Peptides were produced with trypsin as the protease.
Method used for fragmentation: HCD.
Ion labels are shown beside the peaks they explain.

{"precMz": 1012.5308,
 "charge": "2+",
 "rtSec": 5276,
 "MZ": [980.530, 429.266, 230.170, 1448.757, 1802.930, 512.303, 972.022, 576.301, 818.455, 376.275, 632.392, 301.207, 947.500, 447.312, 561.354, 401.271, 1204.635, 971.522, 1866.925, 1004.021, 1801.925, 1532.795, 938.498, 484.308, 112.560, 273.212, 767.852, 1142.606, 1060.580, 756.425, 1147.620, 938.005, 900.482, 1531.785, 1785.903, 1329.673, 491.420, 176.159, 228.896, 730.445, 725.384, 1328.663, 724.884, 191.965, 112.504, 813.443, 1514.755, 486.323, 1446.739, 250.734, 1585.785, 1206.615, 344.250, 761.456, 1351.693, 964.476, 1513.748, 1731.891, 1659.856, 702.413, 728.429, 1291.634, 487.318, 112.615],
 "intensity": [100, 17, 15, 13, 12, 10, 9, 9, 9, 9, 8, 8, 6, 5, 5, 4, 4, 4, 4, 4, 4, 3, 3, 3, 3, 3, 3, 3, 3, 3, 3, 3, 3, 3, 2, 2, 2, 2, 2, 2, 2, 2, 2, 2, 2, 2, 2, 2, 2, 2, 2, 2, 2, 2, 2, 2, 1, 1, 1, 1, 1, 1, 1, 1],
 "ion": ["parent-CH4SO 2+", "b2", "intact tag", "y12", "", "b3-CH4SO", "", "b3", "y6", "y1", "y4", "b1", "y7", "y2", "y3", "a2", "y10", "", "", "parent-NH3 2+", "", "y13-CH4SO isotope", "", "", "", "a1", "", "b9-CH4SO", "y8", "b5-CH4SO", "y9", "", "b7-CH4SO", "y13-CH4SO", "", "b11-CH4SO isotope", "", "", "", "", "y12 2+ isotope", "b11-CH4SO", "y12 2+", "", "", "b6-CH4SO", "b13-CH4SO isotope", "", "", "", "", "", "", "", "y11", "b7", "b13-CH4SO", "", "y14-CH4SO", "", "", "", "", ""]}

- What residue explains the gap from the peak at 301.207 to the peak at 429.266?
  A residue mass of 128.059, that of glutamine (Q), matches the observed gap of 128.059.

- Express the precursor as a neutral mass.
  Neutral mass: 2023.047 Da; formula: (m/z − 1.00728) × 2.

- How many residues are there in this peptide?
  Residue count: 15.

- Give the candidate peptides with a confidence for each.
  [TMT6plex]-AQM[Oxidation]PFGSIEGEANAK[TMT6plex]
How sure: near certain, 99%